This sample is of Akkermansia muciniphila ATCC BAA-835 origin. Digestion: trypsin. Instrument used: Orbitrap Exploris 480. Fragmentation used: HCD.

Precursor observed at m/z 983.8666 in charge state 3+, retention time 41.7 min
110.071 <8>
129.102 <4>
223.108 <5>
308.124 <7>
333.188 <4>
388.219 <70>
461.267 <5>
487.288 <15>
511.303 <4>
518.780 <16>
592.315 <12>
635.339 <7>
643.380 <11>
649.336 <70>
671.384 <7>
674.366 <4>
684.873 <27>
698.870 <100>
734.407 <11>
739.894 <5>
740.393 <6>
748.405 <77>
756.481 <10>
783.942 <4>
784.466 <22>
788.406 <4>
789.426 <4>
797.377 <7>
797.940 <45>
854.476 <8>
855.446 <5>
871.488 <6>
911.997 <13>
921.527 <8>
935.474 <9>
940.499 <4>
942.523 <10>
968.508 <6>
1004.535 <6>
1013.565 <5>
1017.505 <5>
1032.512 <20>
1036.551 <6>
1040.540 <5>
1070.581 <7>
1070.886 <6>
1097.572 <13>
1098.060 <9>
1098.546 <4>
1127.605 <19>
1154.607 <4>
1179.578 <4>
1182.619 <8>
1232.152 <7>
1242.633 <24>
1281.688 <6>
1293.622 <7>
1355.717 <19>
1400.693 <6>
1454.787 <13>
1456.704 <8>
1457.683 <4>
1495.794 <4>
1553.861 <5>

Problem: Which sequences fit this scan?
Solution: TRVSQVIHDFNVVVIDGGAADLGVVPGSK
Reliability: firm
Not ruled out: -

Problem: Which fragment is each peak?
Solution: imm. H 110.071, y1-H2O+ 129.102, y4+ 388.219, b8++ 461.267, y5+ 487.288, b9++ 518.780, b10++ 592.315, y7+ 643.380, b11++ 649.336, b6+ 671.384, b12++ 698.870, b13-NH3++ 739.894, b13-NH3++ iso1 740.393, b13++ 748.405, b7+ 784.466, b14-NH3++ 789.426, b14++ 797.940, b15++ 854.476, y9+ 871.488, b16++ 911.997, b8+ 921.527, b17++ 940.499, y10+ 942.523, b19++ 1004.535, y11+ 1013.565, b9+ 1036.551, y12+ 1070.581, b21++ 1097.572, y13+ 1127.605, b23++ 1182.619, b24++ 1232.152, y14+ 1242.633, b25++ 1281.688, y15+ 1355.717, y16+ 1454.787, b13+ 1495.794, y17+ 1553.861
Likely interfering peptide: FILHYNFPPFSVGDTGR, 2+, precursor 983.99. Ions: y3+ 333.188, b4+ 511.303, b5+ 674.366, b6+ 788.406, b7+ 935.474, y10+ 1032.512, y11+ 1179.578, y12+ 1293.622